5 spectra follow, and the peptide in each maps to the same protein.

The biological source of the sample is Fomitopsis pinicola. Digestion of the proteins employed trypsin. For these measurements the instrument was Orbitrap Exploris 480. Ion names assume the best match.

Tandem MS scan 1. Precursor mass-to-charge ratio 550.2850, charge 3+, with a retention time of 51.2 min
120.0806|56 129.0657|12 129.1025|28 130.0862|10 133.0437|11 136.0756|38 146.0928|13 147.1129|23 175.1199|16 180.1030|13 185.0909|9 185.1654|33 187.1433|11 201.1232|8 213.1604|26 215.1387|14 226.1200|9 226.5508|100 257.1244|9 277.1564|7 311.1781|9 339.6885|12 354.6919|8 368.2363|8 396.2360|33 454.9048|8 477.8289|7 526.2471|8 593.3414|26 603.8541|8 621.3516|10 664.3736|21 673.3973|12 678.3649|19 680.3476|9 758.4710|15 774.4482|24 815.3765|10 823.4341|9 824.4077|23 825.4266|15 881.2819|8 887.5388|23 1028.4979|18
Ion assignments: 120.0806: imm F, 133.0437: imm C(cam), 175.1199: y1, 311.1781: b6 2+, 339.6885: b7 2+, 396.2360: b4, 593.3414: y5, 621.3516: b6, 664.3736: y6, 678.3649: b7, 824.4077: y7, 825.4266: b8, 1028.4979: y9
Sequence: RAPAPQGFC(cam)AGFTLR, 0.99

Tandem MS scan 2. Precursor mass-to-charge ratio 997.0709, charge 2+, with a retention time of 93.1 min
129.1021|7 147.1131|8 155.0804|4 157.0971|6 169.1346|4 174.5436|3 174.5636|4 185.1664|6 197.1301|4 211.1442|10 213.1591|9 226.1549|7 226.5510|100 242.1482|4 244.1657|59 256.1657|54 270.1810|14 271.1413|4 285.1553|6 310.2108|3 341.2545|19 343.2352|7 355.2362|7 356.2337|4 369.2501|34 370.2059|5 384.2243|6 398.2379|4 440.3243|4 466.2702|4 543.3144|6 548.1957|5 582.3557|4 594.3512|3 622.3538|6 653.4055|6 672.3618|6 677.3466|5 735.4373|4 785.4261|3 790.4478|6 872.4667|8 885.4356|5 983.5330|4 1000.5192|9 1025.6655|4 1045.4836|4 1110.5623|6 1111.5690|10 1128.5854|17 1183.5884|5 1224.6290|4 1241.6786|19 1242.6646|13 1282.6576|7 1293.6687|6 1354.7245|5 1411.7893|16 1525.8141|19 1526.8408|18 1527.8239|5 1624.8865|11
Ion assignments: 129.1021: a2, 147.1131: y1, 157.0971: b2, 169.1346: internal VP-CO, 185.1664: internal VI-CO, 197.1301: internal VP, 213.1591: internal VI, 226.1549: y2-H2O, 242.1482: internal IQ, 244.1657: y2, 256.1657: b3, 270.1810: internal GVI, 271.1413: internal VNG, 285.1553: internal NGL, 341.2545: a4, 343.2352: y3, 355.2362: internal LIQ, 369.2501: b4, 370.2059: internal IQQ, 384.2243: internal IVNG, 398.2379: internal NGLI, 543.3144: y5, 582.3557: b6, 622.3538: b7-NH3, 672.3618: y6, 735.4373: b8-NH3, 785.4261: y7, 872.4667: y8, 1000.5192: y9, 1110.5623: y10-H2O, 1111.5690: y10-NH3, 1128.5854: y10, 1224.6290: y11-NH3, 1241.6786: y11, 1411.7893: y13, 1525.8141: y14, 1624.8865: y15
Sequence: VGVIVNGLIQQSIEEAVPK, 0.99

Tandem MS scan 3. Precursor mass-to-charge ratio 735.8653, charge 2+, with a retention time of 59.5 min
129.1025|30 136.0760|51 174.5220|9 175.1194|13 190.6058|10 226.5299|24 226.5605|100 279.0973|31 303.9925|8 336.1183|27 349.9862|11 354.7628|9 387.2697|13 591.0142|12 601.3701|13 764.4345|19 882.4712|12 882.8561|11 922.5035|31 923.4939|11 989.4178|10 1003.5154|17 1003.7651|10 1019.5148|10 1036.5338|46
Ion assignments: 136.0760: imm Y, 175.1194: y1, 279.0973: b2, 336.1183: b3, 387.2697: y3, 601.3701: y5, 764.4345: y6, 922.5035: y8, 1019.5148: y9-NH3, 1036.5338: y9
Sequence: YDGVNGTYVDVIR, 0.99

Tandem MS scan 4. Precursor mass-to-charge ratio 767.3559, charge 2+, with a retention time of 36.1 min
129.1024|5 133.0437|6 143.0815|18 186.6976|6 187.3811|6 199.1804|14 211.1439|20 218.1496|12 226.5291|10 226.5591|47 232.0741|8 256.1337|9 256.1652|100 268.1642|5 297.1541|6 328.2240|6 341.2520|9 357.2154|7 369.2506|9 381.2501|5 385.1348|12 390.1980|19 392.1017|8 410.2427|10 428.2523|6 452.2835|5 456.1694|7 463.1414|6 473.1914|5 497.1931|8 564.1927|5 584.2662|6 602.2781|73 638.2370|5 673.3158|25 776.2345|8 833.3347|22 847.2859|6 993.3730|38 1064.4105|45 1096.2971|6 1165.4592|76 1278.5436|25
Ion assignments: 129.1024: y1-H2O, 133.0437: imm C(cam), 143.0815: b2, 218.1496: y2, 232.0741: internal AC(cam), 256.1652: b3, 328.2240: internal LIT, 341.2520: a4, 369.2506: b4, 385.1348: internal PDGD, 390.1980: y4, 452.2835: b5-H2O, 456.1694: internal PDGDA, 463.1414: internal AC(cam)C(cam)A, 497.1931: y9 2+, 584.2662: y6-H2O, 602.2781: y6, 673.3158: y7, 993.3730: y9, 1064.4105: y10, 1165.4592: y11, 1278.5436: y12
Sequence: AALITAC(cam)C(cam)APDGDAK, 0.99

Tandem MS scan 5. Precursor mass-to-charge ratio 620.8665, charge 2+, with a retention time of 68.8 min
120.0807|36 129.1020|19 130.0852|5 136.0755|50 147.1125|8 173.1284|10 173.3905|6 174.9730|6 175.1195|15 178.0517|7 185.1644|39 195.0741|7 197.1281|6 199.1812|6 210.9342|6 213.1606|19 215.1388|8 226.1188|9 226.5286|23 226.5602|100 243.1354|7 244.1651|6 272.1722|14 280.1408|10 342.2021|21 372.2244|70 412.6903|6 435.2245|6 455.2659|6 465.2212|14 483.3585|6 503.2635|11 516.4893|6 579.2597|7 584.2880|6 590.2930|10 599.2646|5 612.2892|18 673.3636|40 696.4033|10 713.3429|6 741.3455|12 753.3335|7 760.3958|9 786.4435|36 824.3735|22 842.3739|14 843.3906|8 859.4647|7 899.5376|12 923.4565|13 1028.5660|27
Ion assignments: 175.1195: y1, 185.1644: a2, 213.1606: b2, 342.2021: b3, 503.2635: y4, 673.3636: y6, 786.4435: y7, 899.5376: y8, 1028.5660: y9
Sequence: VIEILGIEQAR, 0.99

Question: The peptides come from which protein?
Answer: Heme peroxidase (FOMPIDRAFT_1052690, S8DVE2, Fomitopsis schrenkii).

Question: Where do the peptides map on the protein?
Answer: VIEILGIEQAR (495-505), YDGVNGTYVDVIR (763-775), VGVIVNGLIQQSIEEAVPK (840-858), AALITACCAPDGDAK (939-953), RAPAPQGFCAGFTLR (1066-1080).

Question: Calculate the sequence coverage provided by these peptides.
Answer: Residues covered: 73; residues in the protein: 1111; coverage: 7%.